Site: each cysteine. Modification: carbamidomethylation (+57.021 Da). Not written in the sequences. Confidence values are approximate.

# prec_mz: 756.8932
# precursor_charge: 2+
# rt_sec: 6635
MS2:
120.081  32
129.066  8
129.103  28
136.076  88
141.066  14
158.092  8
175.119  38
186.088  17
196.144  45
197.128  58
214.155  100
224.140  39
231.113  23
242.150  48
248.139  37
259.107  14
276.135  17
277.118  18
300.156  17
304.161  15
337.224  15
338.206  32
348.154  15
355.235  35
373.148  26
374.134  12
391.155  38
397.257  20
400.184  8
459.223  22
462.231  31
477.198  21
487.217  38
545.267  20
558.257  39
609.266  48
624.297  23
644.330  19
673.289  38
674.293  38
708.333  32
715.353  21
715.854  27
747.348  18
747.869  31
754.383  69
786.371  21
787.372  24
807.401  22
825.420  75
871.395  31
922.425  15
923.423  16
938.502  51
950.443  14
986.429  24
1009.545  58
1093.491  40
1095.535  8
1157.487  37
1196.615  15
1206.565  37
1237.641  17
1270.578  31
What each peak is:
120.08  immonium F
129.10  y1-H2O
186.09  internal AGG
242.15  internal LAG
248.14  a2
259.11  b2-NH3
276.14  b2
300.16  internal DIA
373.15  b3-H2O
374.13  b3-NH3
391.16  b3
397.26  y3
487.22  b4-NH3
558.26  b5-NH3
754.38  y7
807.40  y8-H2O
825.42  y8
938.50  y9
1009.55  y10
1237.64  y12
First choice: QFDIALAGGQDHLK
Reliability: 99%
Modifications: none; Elemental formula: C67H105N19O21; Precursor error: -0.9 ppm; Cleavages seen: 7 of 13; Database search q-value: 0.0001; Neutral mass: 1511.772 Da

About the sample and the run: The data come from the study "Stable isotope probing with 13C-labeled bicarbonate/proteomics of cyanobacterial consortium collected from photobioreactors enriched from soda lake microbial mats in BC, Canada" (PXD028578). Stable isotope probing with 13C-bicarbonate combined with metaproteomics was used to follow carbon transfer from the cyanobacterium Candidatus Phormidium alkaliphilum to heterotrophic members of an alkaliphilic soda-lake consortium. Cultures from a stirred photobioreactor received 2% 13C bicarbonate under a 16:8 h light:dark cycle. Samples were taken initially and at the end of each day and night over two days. The sample: organism: cyanobacterial consortium (Candidatus Phormidium alkaliphilum with heterotrophic bacteria); material: cell pellet; treatment: 13C-bicarbonate (2% 13C); setting: stirred photobioreactor, 16:8 h light:dark. enzyme=trypsin. The instrument was Q Exactive, and the fragmentation method was HCD.